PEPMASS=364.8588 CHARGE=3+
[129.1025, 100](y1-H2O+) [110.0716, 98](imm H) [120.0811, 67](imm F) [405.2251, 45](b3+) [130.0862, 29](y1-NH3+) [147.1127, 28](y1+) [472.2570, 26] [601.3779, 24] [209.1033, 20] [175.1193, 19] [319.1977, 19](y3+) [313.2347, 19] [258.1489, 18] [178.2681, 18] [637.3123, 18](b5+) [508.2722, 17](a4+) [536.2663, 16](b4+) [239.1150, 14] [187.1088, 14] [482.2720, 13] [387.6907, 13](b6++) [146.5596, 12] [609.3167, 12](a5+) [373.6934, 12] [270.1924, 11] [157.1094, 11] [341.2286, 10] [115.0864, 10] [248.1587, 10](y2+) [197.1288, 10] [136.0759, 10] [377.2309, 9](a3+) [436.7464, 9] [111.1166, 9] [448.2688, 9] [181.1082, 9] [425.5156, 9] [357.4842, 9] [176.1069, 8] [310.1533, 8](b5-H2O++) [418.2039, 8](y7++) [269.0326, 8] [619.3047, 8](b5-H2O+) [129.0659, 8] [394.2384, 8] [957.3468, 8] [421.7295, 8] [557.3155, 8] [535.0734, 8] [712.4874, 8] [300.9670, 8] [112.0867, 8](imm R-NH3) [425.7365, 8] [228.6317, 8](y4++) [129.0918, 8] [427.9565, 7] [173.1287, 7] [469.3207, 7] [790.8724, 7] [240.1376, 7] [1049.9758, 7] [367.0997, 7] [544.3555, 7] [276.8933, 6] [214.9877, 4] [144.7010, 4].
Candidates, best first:
1) RTFMTHATK, probability 99%
PTMs: none
Elemental formula: C47H77N15O13S
Theoretical neutral mass: 1091.5546 Da
Share of listed intensity explained: 52%
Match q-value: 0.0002
From protein: Cleavage and polyadenylation specificity factor subunit 3 (CPSF3, Q9UKF6)
Organism: Homo sapiens
Observed mass: 1091.555 Da
Residues the ladder does not order: R1-T2

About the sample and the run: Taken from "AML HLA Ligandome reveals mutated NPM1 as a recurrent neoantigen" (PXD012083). The biological material was derived from Homo sapiens. Undigested sample; no protease applied. Precursor fragmentation: HCD.